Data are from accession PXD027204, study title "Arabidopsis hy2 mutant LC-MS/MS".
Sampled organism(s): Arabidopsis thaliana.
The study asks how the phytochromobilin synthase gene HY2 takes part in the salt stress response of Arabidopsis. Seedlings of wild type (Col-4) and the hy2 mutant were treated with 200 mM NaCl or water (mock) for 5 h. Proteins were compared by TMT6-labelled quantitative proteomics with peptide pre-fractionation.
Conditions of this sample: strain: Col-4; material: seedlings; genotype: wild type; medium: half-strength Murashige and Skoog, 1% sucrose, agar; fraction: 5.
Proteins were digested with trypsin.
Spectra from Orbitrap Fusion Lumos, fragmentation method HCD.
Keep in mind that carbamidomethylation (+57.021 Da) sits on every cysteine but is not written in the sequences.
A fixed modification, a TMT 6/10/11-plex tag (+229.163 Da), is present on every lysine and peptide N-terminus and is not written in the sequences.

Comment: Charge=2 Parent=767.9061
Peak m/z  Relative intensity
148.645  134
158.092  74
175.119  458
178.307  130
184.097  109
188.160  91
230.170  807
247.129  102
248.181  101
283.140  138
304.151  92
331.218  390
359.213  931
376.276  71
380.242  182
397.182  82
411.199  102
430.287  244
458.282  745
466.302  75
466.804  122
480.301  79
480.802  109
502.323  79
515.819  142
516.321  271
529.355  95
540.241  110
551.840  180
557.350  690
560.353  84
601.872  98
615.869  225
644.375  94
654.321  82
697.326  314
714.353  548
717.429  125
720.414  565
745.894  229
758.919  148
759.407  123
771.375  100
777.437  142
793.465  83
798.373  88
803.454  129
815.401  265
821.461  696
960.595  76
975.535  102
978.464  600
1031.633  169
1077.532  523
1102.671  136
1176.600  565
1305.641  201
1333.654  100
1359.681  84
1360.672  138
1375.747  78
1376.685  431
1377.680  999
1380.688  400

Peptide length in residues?
The peptide has 11 residues.

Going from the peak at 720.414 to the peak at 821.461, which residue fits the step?
Difference 101.047, in line with threonine (T) (residue mass 101.048).

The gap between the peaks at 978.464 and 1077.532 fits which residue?
Subtraction gives 99.068, which matches the residue mass of valine (V) (99.068).

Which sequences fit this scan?
EVVYTPGQQER 0.99

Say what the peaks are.
359.21  b1+
230.17  cleaved tag
458.28  b2+
821.46  b5+
557.35  b3+
978.46  y8+
1176.60  y10+
720.41  b4+
714.35  y6+
1077.53  y9+
175.12  y1+
331.22  a1+
697.33  y6-NH3+
815.40  y7+
430.29  a2+
283.14  int PGQ
803.45  b5-H2O+
540.24  int PGQQE
411.20  int PGQQ
975.54  b7+
529.36  a3+
798.37  y7-NH3+
793.47  a5+
158.09  y1-NH3+